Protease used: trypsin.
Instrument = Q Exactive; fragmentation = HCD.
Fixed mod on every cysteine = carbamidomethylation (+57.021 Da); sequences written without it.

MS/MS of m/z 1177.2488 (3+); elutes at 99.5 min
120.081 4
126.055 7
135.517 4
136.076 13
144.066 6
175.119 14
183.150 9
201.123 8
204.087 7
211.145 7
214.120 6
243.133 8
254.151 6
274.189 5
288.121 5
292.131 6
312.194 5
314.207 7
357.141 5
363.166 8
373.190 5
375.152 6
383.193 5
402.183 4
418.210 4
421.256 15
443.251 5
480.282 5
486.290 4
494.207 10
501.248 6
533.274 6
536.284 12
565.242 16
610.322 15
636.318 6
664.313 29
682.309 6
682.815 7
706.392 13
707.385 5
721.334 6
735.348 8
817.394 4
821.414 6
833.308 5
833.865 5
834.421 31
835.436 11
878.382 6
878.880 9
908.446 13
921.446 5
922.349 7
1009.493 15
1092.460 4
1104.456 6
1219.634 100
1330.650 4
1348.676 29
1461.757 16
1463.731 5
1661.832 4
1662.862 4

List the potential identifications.
YGAAMAVGISCAGTASSEAISLLEPLTSDAVDFVR
Chance of being right: 99%
Could also be: nothing close

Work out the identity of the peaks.
120.081 = immonium F, 136.076 = immonium Y, 175.119 = y(1), 183.150 = internal-PL-28, 201.123 = internal-IS, 211.145 = internal-PL, 243.133 = internal-LE, 274.189 = y(2), 288.121 = internal-SEA, 292.131 = b(3), 312.194 = internal-PLT, 314.207 = internal-ISL, 363.166 = b(4), 373.190 = internal-AMAV, 375.152 = internal-ASSE, 421.256 = y(3), 443.251 = internal-SLLE, 494.207 = b(5), 536.284 = y(4), 565.242 = b(6), 610.322 = y(11)(2+), 636.318 = a(7), 664.313 = b(7), 706.392 = y(6), 721.334 = b(8), 821.414 = y(7), 834.421 = b(9), 908.446 = y(8), 921.446 = b(10), 1009.493 = y(9), 1219.634 = y(11), 1330.650 = y(12)-18, 1348.676 = y(12), 1461.757 = y(13)

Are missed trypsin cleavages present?
No missed sites.

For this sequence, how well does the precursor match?
+3.7 ppm, based on a calculated m/z of 1177.2445.